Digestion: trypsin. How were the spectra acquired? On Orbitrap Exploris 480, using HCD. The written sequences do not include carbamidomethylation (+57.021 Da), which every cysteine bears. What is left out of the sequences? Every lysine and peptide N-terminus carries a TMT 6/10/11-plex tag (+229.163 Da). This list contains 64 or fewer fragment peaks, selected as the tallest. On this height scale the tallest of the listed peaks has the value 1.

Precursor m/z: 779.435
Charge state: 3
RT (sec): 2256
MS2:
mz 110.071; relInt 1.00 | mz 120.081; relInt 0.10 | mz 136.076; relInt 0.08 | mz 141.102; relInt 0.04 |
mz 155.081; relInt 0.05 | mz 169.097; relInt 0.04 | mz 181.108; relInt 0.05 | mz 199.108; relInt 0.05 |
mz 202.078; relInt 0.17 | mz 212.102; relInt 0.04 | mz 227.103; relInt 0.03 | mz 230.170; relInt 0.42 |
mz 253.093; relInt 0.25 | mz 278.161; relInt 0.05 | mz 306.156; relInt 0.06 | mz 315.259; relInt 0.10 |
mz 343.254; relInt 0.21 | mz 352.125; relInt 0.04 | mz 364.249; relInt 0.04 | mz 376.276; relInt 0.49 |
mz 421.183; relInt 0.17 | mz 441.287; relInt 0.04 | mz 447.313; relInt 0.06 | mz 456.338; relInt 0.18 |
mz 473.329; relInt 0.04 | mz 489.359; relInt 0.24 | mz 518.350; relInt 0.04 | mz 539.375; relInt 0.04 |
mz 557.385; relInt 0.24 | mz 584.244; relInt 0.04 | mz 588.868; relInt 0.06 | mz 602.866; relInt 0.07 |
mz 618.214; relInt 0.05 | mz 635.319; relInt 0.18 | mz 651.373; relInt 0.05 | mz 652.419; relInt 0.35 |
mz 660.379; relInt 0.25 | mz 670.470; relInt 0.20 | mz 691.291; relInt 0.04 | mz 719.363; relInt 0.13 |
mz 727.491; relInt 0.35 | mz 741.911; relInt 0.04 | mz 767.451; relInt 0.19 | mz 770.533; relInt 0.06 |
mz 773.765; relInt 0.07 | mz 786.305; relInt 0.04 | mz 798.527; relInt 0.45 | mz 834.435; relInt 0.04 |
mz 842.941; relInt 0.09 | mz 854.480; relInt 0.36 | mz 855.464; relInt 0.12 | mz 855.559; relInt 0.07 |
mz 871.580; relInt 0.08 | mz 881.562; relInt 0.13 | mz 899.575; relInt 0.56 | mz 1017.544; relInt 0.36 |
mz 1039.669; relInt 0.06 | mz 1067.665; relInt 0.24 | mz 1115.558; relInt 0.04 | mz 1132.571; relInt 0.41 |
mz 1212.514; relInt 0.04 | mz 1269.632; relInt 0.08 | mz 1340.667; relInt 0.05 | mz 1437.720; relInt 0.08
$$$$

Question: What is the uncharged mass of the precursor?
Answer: A neutral mass of 2335.283 Da follows from (m/z − 1.00728) × 3.

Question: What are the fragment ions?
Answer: 376.28 y1 +K; 489.36 y2 +L; 652.42 y3 +Y; 767.45 y4 +D; 854.48 y5 +S; 1017.54 y6 +Y; 1132.57 y7 +N[Deamidated]; 1269.63 y8 +H; 635.32 y8++; 1340.67 y9 +A; 1437.72 y10 +P; 719.36 y10++; 343.25 b1 +I; 456.34 b2 +L; 557.39 b3 +T; 670.47 b4 +L; 727.49 b5 +G; 798.53 b6 +A; 899.58 b7 +T; 1067.67 b9 +PA; 602.87 b10++ +H; 660.38 b11++ +N[Deamidated]; 741.91 b12++ +Y; 842.94 b14++ +SD; 539.38 b3-H2O; 881.56 b7-H2O; 651.37 b11-H2O++; 315.26 a1; 770.53 a6; 871.58 a7; 1039.67 a9; 773.77 prec-NH3+++; 141.10 PA-CO internal; 169.10 PA internal; 199.11 TP internal; 253.09 HN[Deamidated] internal; 306.16 PAH internal; 421.18 PAHN[Deamidated] internal; 584.24 PAHN[Deamidated]Y internal; 110.07 imm. H; 136.08 imm. Y; 230.17 tag ion

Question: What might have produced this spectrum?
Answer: ILTLGATPAHN[Deamidated]YSDYLK 0.99

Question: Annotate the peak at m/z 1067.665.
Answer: mz=1067.665; ion=b9; description=the first 9 residues (ILTLGATPA), charge 1+

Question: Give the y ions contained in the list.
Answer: y1, y2, y3, y4, y5, y6, y7, y8, y9 and y10.

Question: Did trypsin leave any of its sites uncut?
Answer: No.